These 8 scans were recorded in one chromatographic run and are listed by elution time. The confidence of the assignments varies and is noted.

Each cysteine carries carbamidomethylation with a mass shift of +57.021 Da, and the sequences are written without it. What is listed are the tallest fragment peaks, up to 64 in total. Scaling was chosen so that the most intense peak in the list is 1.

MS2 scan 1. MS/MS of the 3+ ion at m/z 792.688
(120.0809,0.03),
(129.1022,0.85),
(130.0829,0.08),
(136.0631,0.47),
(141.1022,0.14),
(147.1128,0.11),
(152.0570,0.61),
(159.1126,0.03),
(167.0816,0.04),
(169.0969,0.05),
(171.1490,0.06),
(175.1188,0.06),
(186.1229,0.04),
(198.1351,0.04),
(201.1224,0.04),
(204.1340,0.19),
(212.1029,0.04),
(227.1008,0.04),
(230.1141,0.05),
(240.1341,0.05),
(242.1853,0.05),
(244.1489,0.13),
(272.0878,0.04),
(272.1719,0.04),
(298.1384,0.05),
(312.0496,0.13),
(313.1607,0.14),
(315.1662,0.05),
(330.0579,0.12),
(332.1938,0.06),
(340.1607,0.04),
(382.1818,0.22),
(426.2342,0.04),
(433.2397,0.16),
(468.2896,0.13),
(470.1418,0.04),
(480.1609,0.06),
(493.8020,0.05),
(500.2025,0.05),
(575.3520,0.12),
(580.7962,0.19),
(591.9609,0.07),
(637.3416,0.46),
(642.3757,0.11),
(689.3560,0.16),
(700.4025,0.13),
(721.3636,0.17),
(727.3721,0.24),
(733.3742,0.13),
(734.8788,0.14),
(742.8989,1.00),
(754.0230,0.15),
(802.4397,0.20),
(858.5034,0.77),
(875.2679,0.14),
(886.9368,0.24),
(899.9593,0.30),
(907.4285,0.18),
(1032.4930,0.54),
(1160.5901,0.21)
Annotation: 147.11 y1, 204.13 y2, 332.19 y3, 433.24 y4, 689.36 y6, 802.44 y7, 1032.49 y9, 1160.59 y10, 580.80 y10++, 637.34 y11++, 899.96 y16++, 875.27 b7, 129.10 y1-H2O, 186.12 y2-H2O, 315.17 y3-NH3, 313.16 b3-H3PO4, 480.16 b4-H3PO4, 298.14 int. PAE
Rank 1: RS[+79.9663]SS[+79.9663]PAELDLKDDLQQTQGK (confidence 50%); RSS[+79.9663]S[+79.9663]PAELDLKDDLQQTQGK (confidence 45%)
Same sequence; the site is what is uncertain.

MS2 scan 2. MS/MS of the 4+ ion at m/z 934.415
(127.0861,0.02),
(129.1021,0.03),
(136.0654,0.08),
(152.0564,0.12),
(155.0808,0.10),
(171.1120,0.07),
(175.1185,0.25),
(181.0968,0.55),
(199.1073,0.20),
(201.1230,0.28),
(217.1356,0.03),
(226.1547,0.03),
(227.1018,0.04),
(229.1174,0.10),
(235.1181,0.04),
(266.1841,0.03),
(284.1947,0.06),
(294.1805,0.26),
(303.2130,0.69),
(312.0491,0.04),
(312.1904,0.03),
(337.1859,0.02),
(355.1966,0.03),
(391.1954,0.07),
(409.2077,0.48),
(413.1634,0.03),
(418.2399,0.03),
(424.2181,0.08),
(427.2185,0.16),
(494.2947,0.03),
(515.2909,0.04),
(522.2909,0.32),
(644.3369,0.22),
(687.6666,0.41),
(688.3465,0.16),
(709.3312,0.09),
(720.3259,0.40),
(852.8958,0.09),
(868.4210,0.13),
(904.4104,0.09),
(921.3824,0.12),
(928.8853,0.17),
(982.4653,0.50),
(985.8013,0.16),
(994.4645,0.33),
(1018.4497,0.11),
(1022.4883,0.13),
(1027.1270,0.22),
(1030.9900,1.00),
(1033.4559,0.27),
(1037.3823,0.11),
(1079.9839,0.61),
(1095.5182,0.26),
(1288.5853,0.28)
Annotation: 175.12 y1, 303.21 y2, 418.24 y3, 644.34 y5, 852.90 y14++, 1079.98 y18++, 720.33 y18+++, 229.12 b2, 427.22 b4, 868.42 y15-H3PO4++, 982.47 y17-H3PO4++, 1030.99 y18-H3PO4++, 1095.52 y19-H3PO4++, 1288.59 y23-H3PO4++, 409.21 b4-H2O, 522.29 b5-H2O, 201.12 a2, 127.09 int. PG-CO, 155.08 int. PG, 171.11 int. PT-CO, 181.10 int. PT-H2O, 199.11 int. PT, 227.10 int. EP, 294.18 int. LPT-H2O, 312.19 int. LPT, 355.20 int. PGVT
Rank 1: DLPTIPGVTS[+79.9663]PSSDEPPMEASQSHLRNS[+79.9663]PEDKR (confidence 50%); DLPTIPGVTS[+79.9663]PSSDEPPMEASQS[+79.9663]HLRNSPEDKR (confidence 10%); DLPTIPGVT[+79.9663]SPSSDEPPMEASQSHLRNS[+79.9663]PEDKR (confidence 10%); DLPTIPGVTS[+79.9663]PSSDEPPMEAS[+79.9663]QSHLRNSPEDKR (confidence 5%); something else (confidence 25%)
Same sequence; the site is what is uncertain.

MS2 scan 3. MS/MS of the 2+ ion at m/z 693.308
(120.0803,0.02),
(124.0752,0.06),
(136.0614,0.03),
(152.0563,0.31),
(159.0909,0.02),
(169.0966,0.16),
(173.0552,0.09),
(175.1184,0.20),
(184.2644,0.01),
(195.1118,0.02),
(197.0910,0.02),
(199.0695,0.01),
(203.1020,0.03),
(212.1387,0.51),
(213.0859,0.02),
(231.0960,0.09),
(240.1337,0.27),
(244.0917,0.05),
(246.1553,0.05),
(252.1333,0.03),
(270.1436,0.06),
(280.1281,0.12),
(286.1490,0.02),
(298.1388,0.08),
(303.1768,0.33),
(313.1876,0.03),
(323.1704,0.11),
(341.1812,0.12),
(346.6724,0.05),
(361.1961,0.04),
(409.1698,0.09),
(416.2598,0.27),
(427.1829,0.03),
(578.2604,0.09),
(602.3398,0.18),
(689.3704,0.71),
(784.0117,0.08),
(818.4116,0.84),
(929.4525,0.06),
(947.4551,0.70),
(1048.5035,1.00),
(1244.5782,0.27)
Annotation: 175.12 y1, 246.16 y2, 303.18 y3, 416.26 y4, 602.34 y5, 689.37 y6, 818.41 y7, 947.46 y8, 1048.50 y9, 286.15 y3-NH3, 929.45 y8-H2O, 240.13 b3-H3PO4, 341.18 b4-H3PO4, 203.10 int. TE-CO, 213.09 int. TE-H2O, 231.10 int. TE, 159.09 imm W
Rank 1: AS[+79.9663]VTEESWLGAR (confidence 99%)
PTMs: phosphorylation on S2 | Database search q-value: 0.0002

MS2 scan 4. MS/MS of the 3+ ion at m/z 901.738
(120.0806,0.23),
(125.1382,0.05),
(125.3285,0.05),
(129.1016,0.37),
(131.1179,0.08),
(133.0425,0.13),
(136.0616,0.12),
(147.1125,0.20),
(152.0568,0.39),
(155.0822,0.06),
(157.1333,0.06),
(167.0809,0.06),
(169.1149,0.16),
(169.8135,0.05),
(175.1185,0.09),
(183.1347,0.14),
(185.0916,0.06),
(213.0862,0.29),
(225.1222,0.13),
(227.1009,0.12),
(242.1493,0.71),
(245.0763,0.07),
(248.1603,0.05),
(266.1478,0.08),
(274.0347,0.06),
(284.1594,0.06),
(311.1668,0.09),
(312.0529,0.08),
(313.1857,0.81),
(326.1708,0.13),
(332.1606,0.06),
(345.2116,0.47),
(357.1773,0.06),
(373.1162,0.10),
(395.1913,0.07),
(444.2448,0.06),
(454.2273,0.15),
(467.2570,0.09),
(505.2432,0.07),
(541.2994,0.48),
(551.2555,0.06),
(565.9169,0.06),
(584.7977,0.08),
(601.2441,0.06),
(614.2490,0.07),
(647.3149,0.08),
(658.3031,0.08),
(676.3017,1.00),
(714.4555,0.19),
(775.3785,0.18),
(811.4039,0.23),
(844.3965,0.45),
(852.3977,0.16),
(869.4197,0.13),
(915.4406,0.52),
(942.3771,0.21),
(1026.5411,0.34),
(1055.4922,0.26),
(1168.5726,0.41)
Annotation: 147.11 y1, 248.16 y2, 345.21 y3, 505.24 y4, 676.30 y6, 775.38 y7, 942.38 y8, 242.15 b2, 313.19 b3, 129.10 y1-H2O, 658.30 y6-H2O, 844.40 y8-H3PO4, 915.44 y9-H3PO4, 225.12 b2-NH3, 869.42 b8-NH3, 185.09 int. PD-CO, 213.09 int. PD, 326.17 int. PDL, 357.18 int. DLQ, 373.12 int. CPD, 454.23 int. PDLQ, 133.04 imm C(cam)
Rank 1: IQALQTACPDLQLS[+79.9663]AAS[+79.9663]VGNCPTK (confidence 90%)
PTMs: phosphorylation on S14 and phosphorylation on S17

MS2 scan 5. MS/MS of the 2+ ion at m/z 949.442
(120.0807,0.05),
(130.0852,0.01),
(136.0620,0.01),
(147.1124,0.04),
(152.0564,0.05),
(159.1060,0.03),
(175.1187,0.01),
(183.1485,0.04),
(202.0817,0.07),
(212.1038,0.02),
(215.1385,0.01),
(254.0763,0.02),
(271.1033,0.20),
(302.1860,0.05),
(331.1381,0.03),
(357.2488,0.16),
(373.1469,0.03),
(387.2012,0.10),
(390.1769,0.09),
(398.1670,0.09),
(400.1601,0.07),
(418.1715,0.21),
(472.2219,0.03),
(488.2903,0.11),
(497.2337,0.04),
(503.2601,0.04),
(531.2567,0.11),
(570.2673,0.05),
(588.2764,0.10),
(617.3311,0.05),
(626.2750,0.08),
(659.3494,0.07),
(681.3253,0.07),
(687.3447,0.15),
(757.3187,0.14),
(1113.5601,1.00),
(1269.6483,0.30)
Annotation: 147.11 y1, 357.25 y3, 488.29 y4, 617.33 y5, 1113.56 y10, 1269.65 y12, 202.08 b2, 130.09 y1-NH3, 271.10 b3-H3PO4, 418.17 b4-H3PO4, 531.26 b5-H3PO4, 588.28 b6-H3PO4, 687.34 b7-H3PO4, 212.10 int. PN, 398.17 int. PNGE, 497.23 int. PNGEV, 626.28 int. PNGEVE, 120.08 imm F
Rank 1: SNS[+79.9663]FIGVPNGEVEMPLK (confidence 95%)
PTMs: phosphorylation on S3 | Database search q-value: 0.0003

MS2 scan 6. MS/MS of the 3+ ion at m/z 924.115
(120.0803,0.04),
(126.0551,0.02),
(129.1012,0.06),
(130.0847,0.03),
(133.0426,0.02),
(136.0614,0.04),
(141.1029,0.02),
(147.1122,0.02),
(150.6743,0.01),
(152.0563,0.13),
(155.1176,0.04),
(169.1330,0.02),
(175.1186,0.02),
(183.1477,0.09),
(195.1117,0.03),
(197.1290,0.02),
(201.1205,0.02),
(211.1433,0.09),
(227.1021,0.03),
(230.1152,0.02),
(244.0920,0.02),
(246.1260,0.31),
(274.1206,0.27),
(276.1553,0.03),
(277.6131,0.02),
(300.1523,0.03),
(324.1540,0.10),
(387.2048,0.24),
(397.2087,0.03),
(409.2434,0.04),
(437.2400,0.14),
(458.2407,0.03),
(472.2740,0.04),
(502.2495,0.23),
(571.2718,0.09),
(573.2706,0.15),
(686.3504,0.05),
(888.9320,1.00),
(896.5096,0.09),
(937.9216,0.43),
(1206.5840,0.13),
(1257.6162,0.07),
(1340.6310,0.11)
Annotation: 147.11 y1, 276.16 y2, 502.25 y4, 937.92 y17++, 274.12 b2, 387.20 b3, 458.24 b4, 573.27 b5, 686.35 b6, 129.10 y1-H2O, 130.08 y1-NH3, 571.27 y5-H3PO4, 1340.63 y13-H3PO4, 888.93 y17-H3PO4++, 133.04 a1, 246.13 a2, 183.15 int. LP-CO, 195.11 int. PP, 201.12 int. LS, 211.14 int. LP, 227.10 int. PE, 300.15 int. LAD, 324.15 int. PPE, 397.21 int. ADLP, 437.24 int. LPPE
Rank 1: CLLADLPLPPELPGGDDLSKS[+79.9663]PEEK (confidence 85%); something else (confidence 15%)
PTMs: phosphorylation on S21

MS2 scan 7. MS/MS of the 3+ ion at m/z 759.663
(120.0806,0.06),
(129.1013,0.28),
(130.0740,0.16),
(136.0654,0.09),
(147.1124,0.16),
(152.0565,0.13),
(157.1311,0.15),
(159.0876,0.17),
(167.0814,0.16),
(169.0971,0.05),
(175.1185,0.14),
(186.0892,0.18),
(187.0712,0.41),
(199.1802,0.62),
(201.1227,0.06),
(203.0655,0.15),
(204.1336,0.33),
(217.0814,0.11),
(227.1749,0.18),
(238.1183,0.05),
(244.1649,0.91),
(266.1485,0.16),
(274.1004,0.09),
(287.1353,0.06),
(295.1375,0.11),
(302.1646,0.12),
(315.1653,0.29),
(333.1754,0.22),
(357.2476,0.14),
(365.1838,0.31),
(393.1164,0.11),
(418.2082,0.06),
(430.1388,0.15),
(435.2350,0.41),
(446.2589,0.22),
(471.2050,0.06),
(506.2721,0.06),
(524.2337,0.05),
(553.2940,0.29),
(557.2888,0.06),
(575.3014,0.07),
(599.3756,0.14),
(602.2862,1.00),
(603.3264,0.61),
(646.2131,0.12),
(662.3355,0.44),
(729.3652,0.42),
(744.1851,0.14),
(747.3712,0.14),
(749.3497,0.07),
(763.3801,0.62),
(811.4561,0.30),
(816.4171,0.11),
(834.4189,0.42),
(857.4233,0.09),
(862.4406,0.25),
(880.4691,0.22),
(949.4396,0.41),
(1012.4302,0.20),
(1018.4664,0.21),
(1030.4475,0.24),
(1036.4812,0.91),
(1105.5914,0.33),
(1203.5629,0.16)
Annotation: 147.11 y1, 204.13 y2, 333.18 y3, 446.26 y4, 575.30 y5, 662.34 y6, 763.38 y7, 834.42 y8, 949.44 y9, 1036.48 y10, 227.17 b2, 557.29 b5, 129.10 y1-H2O, 315.17 y3-H2O, 1018.47 y10-H2O, 1203.56 y12-NH3, 602.29 y12-NH3++, 1030.45 b10-H3PO4, 199.18 a2, 187.07 int. DA, 201.12 int. IS, 203.07 int. SD, 217.08 int. SE, 274.10 int. SDA
Rank 1: IISENSMDS[+79.9663]AISDATSELEGK (confidence 40%); IISENS[+79.9663]MDSAISDATSELEGK (confidence 35%); IIS[+79.9663]ENSMDSAISDATSELEGK (confidence 25%)
Same sequence; the site is what is uncertain.

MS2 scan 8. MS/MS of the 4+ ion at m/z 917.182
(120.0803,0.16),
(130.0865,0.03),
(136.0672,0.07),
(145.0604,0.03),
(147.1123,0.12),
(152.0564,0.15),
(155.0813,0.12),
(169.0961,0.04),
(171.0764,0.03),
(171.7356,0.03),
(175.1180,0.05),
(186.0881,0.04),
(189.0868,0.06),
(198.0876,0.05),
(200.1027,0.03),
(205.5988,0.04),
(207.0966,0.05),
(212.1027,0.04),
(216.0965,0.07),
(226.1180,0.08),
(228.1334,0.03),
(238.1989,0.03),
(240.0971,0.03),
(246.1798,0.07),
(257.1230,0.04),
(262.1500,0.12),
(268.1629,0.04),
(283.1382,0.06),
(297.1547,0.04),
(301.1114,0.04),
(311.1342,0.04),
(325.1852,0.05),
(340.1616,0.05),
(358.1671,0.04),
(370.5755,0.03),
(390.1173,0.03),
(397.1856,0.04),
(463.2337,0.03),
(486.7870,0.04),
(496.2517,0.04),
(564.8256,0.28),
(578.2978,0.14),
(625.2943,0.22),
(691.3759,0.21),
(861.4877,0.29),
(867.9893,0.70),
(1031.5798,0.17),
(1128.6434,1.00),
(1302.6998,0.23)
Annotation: 147.11 y1, 246.18 y2, 578.30 y5, 691.38 y6, 861.49 y8, 1031.58 y10, 1128.64 y11, 564.83 y11++, 1302.70 y13, 145.06 b2, 130.09 y1-NH3, 301.11 b4-H3PO4, 625.29 b7-H3PO4, 155.08 int. GP, 186.09 int. GQ, 198.09 int. SQ-H2O, 200.10 int. QA, 212.10 int. PN, 216.10 int. SQ, 228.13 int. NL, 257.12 int. QQ, 268.16 int. PGL, 283.14 int. PGQ, 325.19 int. PNL, 340.16 int. GPGQ
Rank 1: SGSS[+79.9663]PNLNMGVGGPGQVMASQAQQSSPGLGLINSMVK (confidence 65%); SGS[+79.9663]SPNLNMGVGGPGQVMASQAQQSSPGLGLINSMVK (confidence 15%); something else (confidence 20%)
Same sequence; the site is what is uncertain.

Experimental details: The specimen is from Homo sapiens. Recorded for this sample: material: cancer cell line. Digested with trypsin. The mass spectrometer used for acquisition was Q Exactive Plus.